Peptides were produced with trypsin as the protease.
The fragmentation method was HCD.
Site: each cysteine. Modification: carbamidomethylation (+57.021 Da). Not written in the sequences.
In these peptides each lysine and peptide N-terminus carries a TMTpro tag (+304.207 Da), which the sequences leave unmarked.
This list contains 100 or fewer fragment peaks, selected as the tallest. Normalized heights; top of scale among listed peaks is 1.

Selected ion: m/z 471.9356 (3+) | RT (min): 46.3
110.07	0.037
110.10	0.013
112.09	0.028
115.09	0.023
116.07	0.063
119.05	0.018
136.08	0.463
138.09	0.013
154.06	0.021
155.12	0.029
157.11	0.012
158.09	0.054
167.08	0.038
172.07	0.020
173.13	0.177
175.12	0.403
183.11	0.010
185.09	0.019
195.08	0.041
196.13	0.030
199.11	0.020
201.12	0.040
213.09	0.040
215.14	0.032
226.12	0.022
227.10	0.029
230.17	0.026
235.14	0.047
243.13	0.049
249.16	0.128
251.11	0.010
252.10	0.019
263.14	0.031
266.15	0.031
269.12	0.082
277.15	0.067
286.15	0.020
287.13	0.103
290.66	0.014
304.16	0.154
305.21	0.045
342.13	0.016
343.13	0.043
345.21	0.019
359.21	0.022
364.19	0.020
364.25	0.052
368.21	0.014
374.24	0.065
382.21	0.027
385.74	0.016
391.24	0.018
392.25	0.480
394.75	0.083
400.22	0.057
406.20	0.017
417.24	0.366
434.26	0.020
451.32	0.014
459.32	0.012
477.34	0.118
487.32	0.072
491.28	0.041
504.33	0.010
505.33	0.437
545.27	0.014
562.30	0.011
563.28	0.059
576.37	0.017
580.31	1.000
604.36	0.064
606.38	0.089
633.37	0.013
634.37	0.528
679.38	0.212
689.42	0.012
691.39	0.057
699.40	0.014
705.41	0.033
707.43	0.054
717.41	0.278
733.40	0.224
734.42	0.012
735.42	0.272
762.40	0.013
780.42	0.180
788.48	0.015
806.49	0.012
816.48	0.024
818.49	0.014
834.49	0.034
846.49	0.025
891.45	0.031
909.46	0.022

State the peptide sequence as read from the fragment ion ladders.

With a charge of 3+, the precursor at m/z 471.9356 amounts to 1412.785 Da as a neutral molecule.

The y series goes from the C-terminus, and its starting value is water plus a proton (19.018):
y1 175.12: +156.10 = R
y2 304.16: +129.04 = E
y3 417.24: +113.08 = L/I
y4 580.31: +163.07 = Y
y5 679.38: +99.07 = V
y6 780.42: +101.04 = T
y7 909.46: +129.04 = E
From the end of the y ladder to the whole peptide (MH+): 504.33 = a gap consistent with L/I + S, or T + V, after taking off the terminal +304.21

b series (read from the N-terminus; start 1.007, a proton):
b1 392.25: +391.24 = S with the terminal +304.21
b2 505.33: +113.08 = L/I
b3 634.37: +129.04 = E
b4 735.42: +101.05 = T
b5 834.49: +99.07 = V

The sequence assigned to this spectrum is SLETVYLER, and its computed mass is 1412.784 Da. Note that the steps do not separate L from I.

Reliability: confident, 99%
Assignments:
175.12,y1+ +R
304.16,y2+ +E
417.24,y3+ +L
580.31,y4+ +Y
290.66,y4++
679.38,y5+ +V
780.42,y6+ +T
909.46,y7+ +E
392.25,b1+ +S
505.33,b2+ +L
634.37,b3+ +E
735.42,b4+ +T
834.49,b5+ +V
157.11,y1-H2O+
158.09,y1-NH3+
286.15,y2-H2O+
287.13,y2-NH3+
400.22,y3-NH3+
562.30,y4-H2O+
563.28,y4-NH3+
891.45,y7-H2O+
487.32,b2-H2O+
717.41,b4-H2O+
816.48,b5-H2O+
364.25,a1+
477.34,a2+
606.38,a3+
707.43,a4+
806.49,a5+
173.13,internal TV-CO
183.11,internal TV-H2O
201.12,internal TV
215.14,internal LE-CO
235.14,internal VY-CO
243.13,internal LE
249.16,internal YL-CO
263.14,internal VY
277.15,internal YL
364.19,internal TVY
406.20,internal YLE
112.09,imm R-NH3
136.08,imm Y
305.21,intact tag